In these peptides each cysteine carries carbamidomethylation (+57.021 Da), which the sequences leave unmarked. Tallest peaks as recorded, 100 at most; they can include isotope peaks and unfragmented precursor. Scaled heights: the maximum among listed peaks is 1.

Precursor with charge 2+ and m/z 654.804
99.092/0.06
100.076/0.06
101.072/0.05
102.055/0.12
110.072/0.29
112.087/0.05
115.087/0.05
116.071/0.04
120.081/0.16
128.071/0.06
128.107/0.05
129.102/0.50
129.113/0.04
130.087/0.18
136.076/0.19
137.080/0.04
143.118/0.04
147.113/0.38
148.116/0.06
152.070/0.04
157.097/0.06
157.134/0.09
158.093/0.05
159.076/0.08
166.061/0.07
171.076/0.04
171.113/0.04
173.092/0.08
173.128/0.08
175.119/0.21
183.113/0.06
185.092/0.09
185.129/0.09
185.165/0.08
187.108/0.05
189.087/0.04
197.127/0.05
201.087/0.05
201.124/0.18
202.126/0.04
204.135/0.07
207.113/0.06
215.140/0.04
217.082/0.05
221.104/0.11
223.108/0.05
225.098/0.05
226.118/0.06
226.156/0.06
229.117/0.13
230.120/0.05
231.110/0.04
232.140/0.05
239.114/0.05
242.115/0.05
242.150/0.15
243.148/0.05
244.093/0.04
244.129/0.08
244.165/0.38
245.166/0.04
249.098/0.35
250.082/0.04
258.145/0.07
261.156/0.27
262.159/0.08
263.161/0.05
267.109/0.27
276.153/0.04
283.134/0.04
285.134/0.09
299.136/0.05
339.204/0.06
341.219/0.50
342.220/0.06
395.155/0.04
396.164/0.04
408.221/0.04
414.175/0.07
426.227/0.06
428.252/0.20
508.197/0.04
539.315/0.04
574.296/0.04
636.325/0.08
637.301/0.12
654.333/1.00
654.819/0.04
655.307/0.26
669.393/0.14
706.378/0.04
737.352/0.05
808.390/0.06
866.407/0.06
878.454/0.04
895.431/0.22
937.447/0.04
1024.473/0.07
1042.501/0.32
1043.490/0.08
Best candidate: EHFSNNELYR
Estimated confidence: confident, 98%
Modified residues: none | Formula: C57H81N17O19 | Calculated monoisotopic mass: 1307.5895 Da | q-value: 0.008 | Precursor neutral mass: 1307.593 Da
Marked peaks: [(102.055, "a1+"), (110.072, "immonium H"), (112.087, "immonium R-NH3"), (120.081, "immonium F"), (129.113, "immonium R"), (136.076, "immonium Y"), (137.080, "immonium Y 13C"), (158.093, "y1-NH3+"), (175.119, "y1+"), (239.114, "a2+"), (249.098, "b2-H2O+"), (267.109, "b2+"), (396.164, "b3-H2O+"), (414.175, "b3+"), (808.390, "y6+"), (895.431, "y7+"), (1024.473, "y8-H2O+"), (1042.501, "y8+")]

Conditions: Organisms in this study: Caenorhabditis elegans and Homo sapiens. For digestion, trypsin was used. Mass spectrometer: Q Exactive HF. Fragmentation method: HCD.